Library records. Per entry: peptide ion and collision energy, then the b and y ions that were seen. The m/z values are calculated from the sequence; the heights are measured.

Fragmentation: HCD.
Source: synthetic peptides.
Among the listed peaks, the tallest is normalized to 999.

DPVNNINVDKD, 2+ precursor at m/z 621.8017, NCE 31
- (134.04 30) = y1
- (213.09 719) = b2
- (262.14 370) = y2
- (312.16 380) = b3
- (377.17 460) = y3
- (426.20 150) = b4
- (476.24 170) = y4
- (515.76 20) = y9++
- (540.24 180) = b5
- (555.28 150) = b10++
- (564.29 270) = y10++
- (590.28 490) = y5
- (653.33 190) = b6
- (703.36 240) = y6
- (767.37 80) = b7
- (817.41 300) = y7
- (866.44 110) = b8
- (931.45 999) = y8
- (981.46 40) = b9
- (1030.52 380) = y9

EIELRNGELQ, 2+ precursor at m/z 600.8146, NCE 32
- (147.08 699) = y1
- (243.13 240) = b2
- (260.16 230) = y2
- (372.18 40) = b3
- (406.72 10) = b7++
- (471.24 20) = b8++
- (641.36 70) = b5
- (716.37 200) = y6
- (755.40 20) = b6
- (812.43 210) = b7
- (829.45 240) = y7
- (941.47 999) = b8
- (958.50 619) = y8
- (1054.55 330) = b9
- (1071.58 20) = y9

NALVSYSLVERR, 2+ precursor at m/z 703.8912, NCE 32
- (175.12 470) = y1
- (186.09 689) = b2
- (299.17 999) = b3
- (331.22 420) = y2
- (380.23 30) = y6++
- (398.24 140) = b4
- (460.26 30) = y3
- (461.76 50) = y7++
- (485.27 40) = b5
- (505.27 100) = y8++
- (554.81 130) = y9++
- (559.33 40) = y4
- (611.35 230) = y10++
- (646.87 120) = y11++
- (648.34 20) = b6
- (672.42 40) = y5
- (735.37 20) = b7
- (759.45 110) = y6
- (922.51 70) = y7
- (947.52 20) = b9
- (1009.54 250) = y8
- (1076.56 10) = b10
- (1108.61 150) = y9
- (1221.69 30) = y10
- (1232.66 90) = b11

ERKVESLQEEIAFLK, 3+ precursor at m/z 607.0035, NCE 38
- (147.11 999) = y1
- (204.14 60) = y3++
- (260.20 430) = y2
- (286.15 120) = b2
- (365.20 50) = b6++
- (407.27 340) = y3
- (414.25 110) = b3
- (478.30 320) = y4
- (485.77 50) = b8++
- (513.31 120) = b4
- (550.29 40) = b9++
- (591.39 150) = y5
- (614.81 150) = b10++
- (642.36 280) = b5
- (720.43 160) = y6
- (729.39 200) = b6
- (842.47 180) = b7
- (849.47 220) = y7
- (970.53 70) = b8
- (977.53 110) = y8